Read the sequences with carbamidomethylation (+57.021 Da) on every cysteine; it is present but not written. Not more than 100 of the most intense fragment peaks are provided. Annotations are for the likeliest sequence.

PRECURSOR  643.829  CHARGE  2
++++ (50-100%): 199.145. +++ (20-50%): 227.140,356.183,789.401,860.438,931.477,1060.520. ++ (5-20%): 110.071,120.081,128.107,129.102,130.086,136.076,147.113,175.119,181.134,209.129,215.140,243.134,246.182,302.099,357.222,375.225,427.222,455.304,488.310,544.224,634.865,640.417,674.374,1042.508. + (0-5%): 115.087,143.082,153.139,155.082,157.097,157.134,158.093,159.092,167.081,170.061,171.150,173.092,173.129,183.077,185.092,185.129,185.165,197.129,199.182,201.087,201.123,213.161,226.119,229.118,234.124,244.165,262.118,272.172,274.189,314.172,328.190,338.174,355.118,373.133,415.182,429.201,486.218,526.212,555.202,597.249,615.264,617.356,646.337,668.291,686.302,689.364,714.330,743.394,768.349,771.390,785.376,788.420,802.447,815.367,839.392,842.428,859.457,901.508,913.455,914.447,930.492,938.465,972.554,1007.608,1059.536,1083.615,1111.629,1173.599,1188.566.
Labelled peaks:
ion	m/z
y1 +K	147.113
y2 +P	244.165
y8	860.438
y9 +A	931.477
y10 +E	1060.520
y11 +I	1173.599
b2 +[+26.0157]-SI	227.140
b3 +E	356.183
b4 +A	427.222
b9	914.447
y1-H2O	129.102
y1-NH3	130.086
y8-H2O	842.428
y10-H2O	1042.508
b2-H2O	209.129
b3-H2O	338.174
a2	199.145
a3	328.190
internal EA-CO	173.092
internal EA-H2O	183.077
internal EA	201.087
internal IE-CO	215.140
internal IE	243.134
internal IEA	314.172
Hits: {"[+26.0157]-SIEASVDVSEPK": "80%", "other": "20%"}

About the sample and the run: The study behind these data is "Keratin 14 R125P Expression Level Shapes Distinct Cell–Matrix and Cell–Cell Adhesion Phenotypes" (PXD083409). Organism: Homo sapiens. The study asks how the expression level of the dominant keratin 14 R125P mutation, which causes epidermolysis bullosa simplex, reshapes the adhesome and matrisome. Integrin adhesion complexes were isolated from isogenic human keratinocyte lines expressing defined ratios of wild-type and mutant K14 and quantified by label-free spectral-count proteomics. Recorded for this sample: material: integrin adhesion complexes from keratinocytes; time: 72 h culture; extract: DTBP-crosslinked integrin adhesion complex isolation, in-gel trypsin digestion. The peptides result from digestion with trypsin. Mass spectrometer used: Q Exactive HF.